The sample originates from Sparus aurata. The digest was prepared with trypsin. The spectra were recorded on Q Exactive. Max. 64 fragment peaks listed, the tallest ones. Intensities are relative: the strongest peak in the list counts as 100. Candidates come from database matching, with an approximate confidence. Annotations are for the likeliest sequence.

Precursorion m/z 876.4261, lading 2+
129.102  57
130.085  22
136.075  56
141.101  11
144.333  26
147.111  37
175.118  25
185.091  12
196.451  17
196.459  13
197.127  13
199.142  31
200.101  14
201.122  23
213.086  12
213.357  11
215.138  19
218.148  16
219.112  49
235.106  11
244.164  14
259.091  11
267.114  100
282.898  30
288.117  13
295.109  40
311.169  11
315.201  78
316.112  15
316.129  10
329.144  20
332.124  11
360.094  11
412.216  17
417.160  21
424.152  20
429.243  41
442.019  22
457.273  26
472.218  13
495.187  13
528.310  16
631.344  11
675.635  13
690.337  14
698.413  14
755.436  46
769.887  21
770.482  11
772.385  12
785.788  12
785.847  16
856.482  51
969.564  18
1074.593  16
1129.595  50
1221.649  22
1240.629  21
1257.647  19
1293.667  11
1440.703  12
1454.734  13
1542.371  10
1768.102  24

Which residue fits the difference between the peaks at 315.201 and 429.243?
That is a gap of 114.042, so it matches asparagine (N) (residue mass 114.043).

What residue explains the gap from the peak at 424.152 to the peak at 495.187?
Subtraction gives 71.035, which matches the residue mass of alanine (A) (71.037).

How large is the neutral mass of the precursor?
1750.838 Da = 2 × (m/z − 1.00728).

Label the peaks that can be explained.
129.102: y1-H2O, 130.085: y1-NH3, 136.075: immonium Y, 147.111: y1, 197.127: internal-LT-H2O, 200.101: internal-AQ, 201.122: y2-NH3, 215.138: internal-LT, 218.148: y2, 267.114: a2, 295.109: b2, 311.169: internal-VNP, 315.201: y3, 329.144: internal-EAQ, 332.124: internal-MEA, 412.216: y4-NH3, 424.152: b3, 429.243: y4, 495.187: b4, 528.310: y5, 698.413: y7, 755.436: y8, 856.482: y9, 969.564: y10, 1129.595: y11, 1240.629: y12-NH3, 1257.647: y12, 1440.703: y14-NH3

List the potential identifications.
{"YMEAQC[+57.0215]LTGGLVNPAK": "99%"}

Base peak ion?
The identity of the m/z 267.114 peak is a2: the first 2 residues (YM), charge 1+, minus CO.

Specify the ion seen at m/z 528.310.
The ion y5 accounts for m/z 528.310: the last 5 residues (VNPAK), charge 1+.

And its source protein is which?
Envoplakin-like (LOC115575925, A0A671U1Y1), residues 1955 to 1970.

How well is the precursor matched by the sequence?
m/z (calc) = 876.4264; error = -0.3 ppm.